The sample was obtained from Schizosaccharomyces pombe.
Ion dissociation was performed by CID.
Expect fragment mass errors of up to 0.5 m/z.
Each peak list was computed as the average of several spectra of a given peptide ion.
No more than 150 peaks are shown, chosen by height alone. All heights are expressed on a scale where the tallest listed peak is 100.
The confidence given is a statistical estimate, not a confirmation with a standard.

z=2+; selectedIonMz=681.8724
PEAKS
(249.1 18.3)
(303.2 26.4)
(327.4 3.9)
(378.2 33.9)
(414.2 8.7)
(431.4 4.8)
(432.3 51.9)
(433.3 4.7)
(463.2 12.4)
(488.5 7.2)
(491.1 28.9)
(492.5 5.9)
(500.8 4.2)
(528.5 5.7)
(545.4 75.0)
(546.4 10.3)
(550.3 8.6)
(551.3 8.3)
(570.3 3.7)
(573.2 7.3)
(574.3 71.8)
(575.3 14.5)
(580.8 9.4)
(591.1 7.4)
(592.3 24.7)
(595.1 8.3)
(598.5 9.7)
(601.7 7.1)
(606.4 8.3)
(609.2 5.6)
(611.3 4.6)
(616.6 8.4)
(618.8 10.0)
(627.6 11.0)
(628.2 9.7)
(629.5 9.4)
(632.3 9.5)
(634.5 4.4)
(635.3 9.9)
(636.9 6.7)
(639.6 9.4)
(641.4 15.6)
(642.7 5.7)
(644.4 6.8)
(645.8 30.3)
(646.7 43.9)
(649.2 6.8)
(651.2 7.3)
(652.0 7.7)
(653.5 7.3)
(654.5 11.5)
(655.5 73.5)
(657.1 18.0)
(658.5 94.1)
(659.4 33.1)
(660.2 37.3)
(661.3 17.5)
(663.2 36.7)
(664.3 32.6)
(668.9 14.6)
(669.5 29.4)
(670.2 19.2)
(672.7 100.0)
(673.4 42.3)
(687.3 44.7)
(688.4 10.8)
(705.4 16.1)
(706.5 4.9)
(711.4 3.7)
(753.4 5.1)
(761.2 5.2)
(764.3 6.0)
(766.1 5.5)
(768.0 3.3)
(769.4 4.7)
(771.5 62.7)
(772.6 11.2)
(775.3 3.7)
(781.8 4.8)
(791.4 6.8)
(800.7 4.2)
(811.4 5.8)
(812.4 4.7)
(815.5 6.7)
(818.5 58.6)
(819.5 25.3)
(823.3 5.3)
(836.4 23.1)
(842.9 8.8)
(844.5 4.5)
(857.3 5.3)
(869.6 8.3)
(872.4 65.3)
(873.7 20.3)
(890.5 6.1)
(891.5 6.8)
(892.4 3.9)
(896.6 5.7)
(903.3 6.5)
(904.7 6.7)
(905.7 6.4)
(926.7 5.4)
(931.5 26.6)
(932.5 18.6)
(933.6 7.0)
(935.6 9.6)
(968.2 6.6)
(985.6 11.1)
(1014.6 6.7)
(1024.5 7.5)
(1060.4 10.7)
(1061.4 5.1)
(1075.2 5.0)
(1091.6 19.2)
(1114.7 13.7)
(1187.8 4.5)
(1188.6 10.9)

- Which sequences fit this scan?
  Q(-17.03)HELTLLIEQR (secure)

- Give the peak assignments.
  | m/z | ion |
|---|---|
| 303.2 | y2+ |
| 432.3 | y3+ |
| 545.4 | y4+ |
| 658.5 | y5+ |
| 771.5 | y6+ |
| 872.4 | y7+ |
| 985.6 | y8+ |
| 1114.7 | y9+ |
| 249.1 | b2+ |
| 378.2 | b3+ |
| 491.1 | b4+ |
| 592.3 | b5+ |
| 705.4 | b6+ |
| 818.5 | b7+ |
| 931.5 | b8+ |
| 1060.4 | b9+ |
| 1188.6 | b10+ |
| 414.2 | y3-H2O+ |
| 641.4 | y5-NH3+ |
| 753.4 | y6-H2O+ |
| 574.3 | b5-H2O+ |
| 687.3 | b6-H2O+ |
| 463.2 | a4+ |
| 672.7 | p-H2O++ |
| 433.3 | y3+ isotope |
| 546.4 | y4+ isotope |
| 659.4 | y5+ isotope |
| 706.5 | b6+ isotope |
| 772.6 | y6+ isotope |
| 819.5 | b7+ isotope |
| 932.5 | b8+ isotope |
| 1061.4 | b9+ isotope |